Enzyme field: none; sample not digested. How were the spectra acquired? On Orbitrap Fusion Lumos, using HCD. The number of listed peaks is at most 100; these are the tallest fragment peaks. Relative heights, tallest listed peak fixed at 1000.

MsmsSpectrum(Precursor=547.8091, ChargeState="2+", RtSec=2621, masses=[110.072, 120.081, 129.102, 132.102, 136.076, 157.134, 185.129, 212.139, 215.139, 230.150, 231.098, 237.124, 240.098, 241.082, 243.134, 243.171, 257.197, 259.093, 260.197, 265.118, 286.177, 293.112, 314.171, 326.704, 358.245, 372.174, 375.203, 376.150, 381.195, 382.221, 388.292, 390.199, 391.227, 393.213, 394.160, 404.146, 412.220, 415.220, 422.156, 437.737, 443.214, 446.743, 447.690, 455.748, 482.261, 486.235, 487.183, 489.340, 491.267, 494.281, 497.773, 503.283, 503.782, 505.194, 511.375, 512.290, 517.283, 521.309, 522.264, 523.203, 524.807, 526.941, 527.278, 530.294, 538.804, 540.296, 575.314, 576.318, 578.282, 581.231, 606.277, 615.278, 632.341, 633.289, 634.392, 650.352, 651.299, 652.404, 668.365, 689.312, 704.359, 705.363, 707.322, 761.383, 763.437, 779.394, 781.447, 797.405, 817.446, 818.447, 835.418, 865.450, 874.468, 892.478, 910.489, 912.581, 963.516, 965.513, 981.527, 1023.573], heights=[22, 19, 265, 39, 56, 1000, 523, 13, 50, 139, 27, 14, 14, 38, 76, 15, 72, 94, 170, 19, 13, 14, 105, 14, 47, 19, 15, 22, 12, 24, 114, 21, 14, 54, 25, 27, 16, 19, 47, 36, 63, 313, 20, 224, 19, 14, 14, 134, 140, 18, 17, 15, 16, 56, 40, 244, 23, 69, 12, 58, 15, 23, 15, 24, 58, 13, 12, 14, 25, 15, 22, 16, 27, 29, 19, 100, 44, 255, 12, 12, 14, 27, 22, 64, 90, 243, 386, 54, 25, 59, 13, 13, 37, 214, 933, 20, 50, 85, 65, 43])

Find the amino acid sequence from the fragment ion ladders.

In neutral form, the 2+ precursor at m/z 547.8091 has a mass of 1093.604 Da.

y fragments, read from the C-terminus, starting with one water and one proton (19.018):
y1 132.102: +113.084 = L/I
y2 260.197: +128.095 = K
y3 388.292: +128.095 = K
y4 489.340: +101.048 = T
y5 652.404: +163.064 = Y
y6 781.447: +129.043 = E
y7 910.489: +129.042 = E
y8 1023.573: +113.084 = L/I
What is left from the last y ion to MH+: 71.04 = A

Reading from the N-terminal end, the b series starts at a proton (1.007):
b2 185.129: +184.122 = a gap that could be A + L/I
b3 314.171: +129.042 = E
b4 443.214: +129.043 = E
b5 606.277: +163.063 = Y
b6 707.322: +101.045 = T
b7 835.418: +128.096 = K
b8 963.516: +128.098 = K
Remaining mass between the last b ion and MH+ - H2O: 113.08 = L/I

Match: ALEEYTKKL, calculated mass 1093.602 Da. Note that the steps do not separate L from I.

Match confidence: 0.99
Peak assignments: y1 = 132.102, imm. Y = 136.076, a2 = 157.134, b2 = 185.129, int. TK-H2O = 212.139, int. LE-CO = 215.139, int. TK = 230.150, int. EE-CO = 231.098, int. YT-CO = 237.124, int. EE-H2O = 241.082, int. LE = 243.134, y2-NH3 = 243.171, int. KK = 257.197, int. EE = 259.093, y2 = 260.197, int. YT = 265.118, a3 = 286.177, int. EY = 293.112, b3 = 314.171, y5++ = 326.704, int. TKK = 358.245, int. LEE = 372.174, int. YTK-H2O = 375.203, int. EYT-H2O = 376.150, y6-H2O++ = 382.221, y3 = 388.292, y6++ = 391.227, int. YTK = 393.213, int. EYT = 394.160, int. EEY-H2O = 404.146, a4 = 415.220, int. EEY = 422.156, b4 = 443.214, y7-H2O++ = 446.743, y7++ = 455.748, b8++ = 482.261, y4 = 489.340, y8-H2O++ = 503.283, y8-NH3++ = 503.782, y8++ = 512.290, int. YTKK = 521.309, int. EEYT = 523.203, p-H2O++ = 538.804, a5 = 578.282, b5 = 606.277, y5-H2O = 634.392, y5 = 652.404, b6-H2O = 689.312, b6 = 707.322, y6-H2O = 763.437, y6 = 781.447, b7 = 835.418, y7-H2O = 892.478, y7 = 910.489, b8 = 963.516, y8 = 1023.573